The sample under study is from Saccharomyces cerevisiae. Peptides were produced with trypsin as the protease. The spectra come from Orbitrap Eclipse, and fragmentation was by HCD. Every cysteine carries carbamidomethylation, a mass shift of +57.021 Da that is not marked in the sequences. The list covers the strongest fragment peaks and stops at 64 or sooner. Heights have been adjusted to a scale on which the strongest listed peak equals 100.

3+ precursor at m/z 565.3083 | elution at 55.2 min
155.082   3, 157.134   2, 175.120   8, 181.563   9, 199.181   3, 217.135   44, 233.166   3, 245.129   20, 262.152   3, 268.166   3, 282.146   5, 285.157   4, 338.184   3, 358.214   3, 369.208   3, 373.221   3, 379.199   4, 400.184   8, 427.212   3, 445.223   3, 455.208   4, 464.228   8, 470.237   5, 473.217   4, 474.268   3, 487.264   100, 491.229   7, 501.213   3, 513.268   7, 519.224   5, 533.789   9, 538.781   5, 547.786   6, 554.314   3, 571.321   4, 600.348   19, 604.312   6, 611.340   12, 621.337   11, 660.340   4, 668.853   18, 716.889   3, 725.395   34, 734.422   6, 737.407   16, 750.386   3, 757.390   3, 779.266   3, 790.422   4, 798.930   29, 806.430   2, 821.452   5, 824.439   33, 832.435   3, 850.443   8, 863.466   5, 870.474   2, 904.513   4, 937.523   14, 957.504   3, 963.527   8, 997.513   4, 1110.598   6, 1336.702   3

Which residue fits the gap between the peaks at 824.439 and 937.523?
A difference of 113.084 is observed; it matches leucine or isoleucine (L/I), residue mass 113.084.

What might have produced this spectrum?
PFLDNK[Acetyl]LSHIPQSR
Probability: 0.99
Also possible: -

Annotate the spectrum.
487.264 y4
217.135 a2
725.395 y12++
824.439 y7
798.930 y13++
245.129 b2
600.348 y5
668.853 y11++
737.407 y6
937.523 y8
611.340 y10++
175.120 y1
400.184 internal-DNK[Acetyl]
513.268 internal-LDNK[Acetyl]
547.786 b9++
538.781 b9-H2O++
470.237 y4-NH3
285.157 internal-NK[Acetyl]
790.422 y13-NH3++
660.340 y11-NH3++
379.199 b6++
358.214 b3
716.889 b12++
757.390 b6
369.208 y6++
1336.702 y11
957.504 b8
554.314 y9++
262.152 y2
338.184 internal-LSH
806.430 y7-H2O
870.474 b7

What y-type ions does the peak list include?
y1, y2, y4, y5, y6, y7, y8, y9, y10, y11, y12 and y13.